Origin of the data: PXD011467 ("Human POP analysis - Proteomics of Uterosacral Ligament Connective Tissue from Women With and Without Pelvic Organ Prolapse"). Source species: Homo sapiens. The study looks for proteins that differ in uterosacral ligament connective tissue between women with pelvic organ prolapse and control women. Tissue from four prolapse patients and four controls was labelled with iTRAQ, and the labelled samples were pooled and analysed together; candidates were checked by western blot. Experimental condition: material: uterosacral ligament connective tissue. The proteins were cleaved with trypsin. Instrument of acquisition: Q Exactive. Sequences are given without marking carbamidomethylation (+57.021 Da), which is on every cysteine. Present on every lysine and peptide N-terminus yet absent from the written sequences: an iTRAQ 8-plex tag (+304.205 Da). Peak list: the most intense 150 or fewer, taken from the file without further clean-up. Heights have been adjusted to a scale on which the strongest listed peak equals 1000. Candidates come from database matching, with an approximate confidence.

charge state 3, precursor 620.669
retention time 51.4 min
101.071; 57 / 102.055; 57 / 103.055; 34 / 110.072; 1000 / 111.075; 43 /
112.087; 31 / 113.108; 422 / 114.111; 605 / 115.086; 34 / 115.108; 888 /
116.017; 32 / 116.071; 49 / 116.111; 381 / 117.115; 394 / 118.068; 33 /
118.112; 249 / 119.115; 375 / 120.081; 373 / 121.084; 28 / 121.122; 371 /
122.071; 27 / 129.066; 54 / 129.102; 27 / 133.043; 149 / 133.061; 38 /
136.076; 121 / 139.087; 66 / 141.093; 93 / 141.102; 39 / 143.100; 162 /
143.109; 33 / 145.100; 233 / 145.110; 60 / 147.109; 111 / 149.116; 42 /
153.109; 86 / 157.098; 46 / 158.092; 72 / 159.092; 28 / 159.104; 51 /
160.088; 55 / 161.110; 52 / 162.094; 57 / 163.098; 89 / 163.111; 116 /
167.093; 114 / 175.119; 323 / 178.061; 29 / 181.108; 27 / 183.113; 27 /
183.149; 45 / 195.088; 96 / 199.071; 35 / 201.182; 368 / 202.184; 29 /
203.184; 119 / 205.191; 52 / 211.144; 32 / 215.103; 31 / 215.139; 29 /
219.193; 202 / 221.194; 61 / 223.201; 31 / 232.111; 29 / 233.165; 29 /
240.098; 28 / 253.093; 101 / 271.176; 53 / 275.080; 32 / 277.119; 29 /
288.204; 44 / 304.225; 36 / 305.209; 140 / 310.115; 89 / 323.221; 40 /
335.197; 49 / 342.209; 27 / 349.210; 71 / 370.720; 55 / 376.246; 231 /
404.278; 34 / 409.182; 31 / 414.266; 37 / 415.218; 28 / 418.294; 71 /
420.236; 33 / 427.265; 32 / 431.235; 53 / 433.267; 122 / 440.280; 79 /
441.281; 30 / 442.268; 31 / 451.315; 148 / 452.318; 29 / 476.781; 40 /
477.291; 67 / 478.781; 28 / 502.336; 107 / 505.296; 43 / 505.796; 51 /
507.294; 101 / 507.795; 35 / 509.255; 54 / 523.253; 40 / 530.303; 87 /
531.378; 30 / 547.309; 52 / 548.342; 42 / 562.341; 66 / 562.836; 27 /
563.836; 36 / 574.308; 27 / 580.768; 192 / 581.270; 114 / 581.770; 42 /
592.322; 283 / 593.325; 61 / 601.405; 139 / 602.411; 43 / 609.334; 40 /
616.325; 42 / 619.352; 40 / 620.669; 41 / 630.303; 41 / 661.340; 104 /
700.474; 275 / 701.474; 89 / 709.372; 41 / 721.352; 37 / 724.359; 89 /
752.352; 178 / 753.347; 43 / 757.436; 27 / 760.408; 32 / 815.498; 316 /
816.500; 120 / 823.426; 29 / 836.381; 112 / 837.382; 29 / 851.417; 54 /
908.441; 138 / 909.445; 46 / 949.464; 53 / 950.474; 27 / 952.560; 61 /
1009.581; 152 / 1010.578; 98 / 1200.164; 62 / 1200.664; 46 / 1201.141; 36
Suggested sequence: ATDCVGHDVVTLLR
Match probability: 99%
Modified residues: only the fixed ones; Formula: C72[13C]7H134N23[15N]O25S; Intensity explained: 61%; Bonds covered: 12 of 13; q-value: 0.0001; Taxon: Homo sapiens; Stretches of unproven order: T11-L12
Peaks accounted for: 175.119 [y1], 288.204 [y2], 502.336 [y4], 601.405 [y5], 700.474 [y6], 815.498 [y7], 952.560 [y8], 476.781 [y8(2+)], 1009.581 [y9], 505.296 [y9(2+)], 376.246 [b1], 477.291 [b2], 592.322 [b3], 752.352 [b4], 851.417 [b5], 908.441 [b6], 523.253 [b7(2+)], 580.768 [b8(2+)], 630.303 [b9(2+)], 158.092 [y1-NH3], 271.176 [y2-NH3], 574.308 [b3-H2O], 721.352 [b11-H2O(2+)], 724.359 [a4], 823.426 [a5], 620.669 [p(3+)], 129.102 [int. VG-CO], 157.098 [int. VG], 167.093 [int. GH-CO], 195.088 [int. GH], 215.103 [int. DV], 215.139 [int. TL], 253.093 [int. HD], 310.115 [int. GHD], 409.182 [int. VGHD], 415.218 [int. DVVT], 110.072 [imm H], 112.087 [imm R-NH3], 133.043 [imm C(cam)], 113.108 [reporter ion], 114.111 [reporter ion], 115.108 [reporter ion], 116.111 [reporter ion], 117.115 [reporter ion], 118.112 [reporter ion], 119.115 [reporter ion], 121.122 [reporter ion], 111.075 [imm H iso1], 505.796 [y9(2+) iso1], 581.270 [b8(2+) iso1], 581.770 [b8(2+) iso2], 593.325 [b3 iso1], 602.411 [y5 iso1], 701.474 [y6 iso1], 816.500 [y7 iso1], 909.445 [b6 iso1], 1010.578 [y9 iso1]